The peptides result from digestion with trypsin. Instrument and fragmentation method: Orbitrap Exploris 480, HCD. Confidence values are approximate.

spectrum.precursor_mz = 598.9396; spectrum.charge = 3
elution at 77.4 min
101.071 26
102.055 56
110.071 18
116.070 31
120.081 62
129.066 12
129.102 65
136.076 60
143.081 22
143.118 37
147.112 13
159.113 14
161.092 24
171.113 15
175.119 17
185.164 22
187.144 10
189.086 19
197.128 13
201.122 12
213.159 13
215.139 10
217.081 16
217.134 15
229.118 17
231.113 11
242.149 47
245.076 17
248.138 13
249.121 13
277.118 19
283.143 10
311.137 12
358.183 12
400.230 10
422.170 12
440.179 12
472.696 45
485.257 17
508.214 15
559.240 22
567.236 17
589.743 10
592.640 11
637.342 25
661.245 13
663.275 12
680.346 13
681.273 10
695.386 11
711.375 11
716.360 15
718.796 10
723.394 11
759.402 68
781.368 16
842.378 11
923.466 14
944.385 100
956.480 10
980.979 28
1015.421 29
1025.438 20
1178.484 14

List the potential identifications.
GALVEFYAPWC(+57.02)GHC(+57.02)K (high, 99%)

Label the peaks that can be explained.
101.07  a2
102.06  Imm-E
110.07  Imm-H
120.08  Imm-F
129.07  b2
129.10  y1-H2O
136.08  Imm-Y
147.11  y1
242.15  b3
422.17  int(EFY-H2O)
440.18  int(EFY)
472.70  y7²⁺
508.21  y8²⁺
589.74  y9²⁺
663.28  y10²⁺
718.80  y11-H2O²⁺
944.39  y7
1015.42  y8
1178.48  y9

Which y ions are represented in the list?
y1, y7, y8, y9 and y10.

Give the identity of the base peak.
That's y7 at m/z 944.385, in other words the last 7 residues (PWCGHCK), charge 1+.

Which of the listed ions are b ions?
b2 and b3.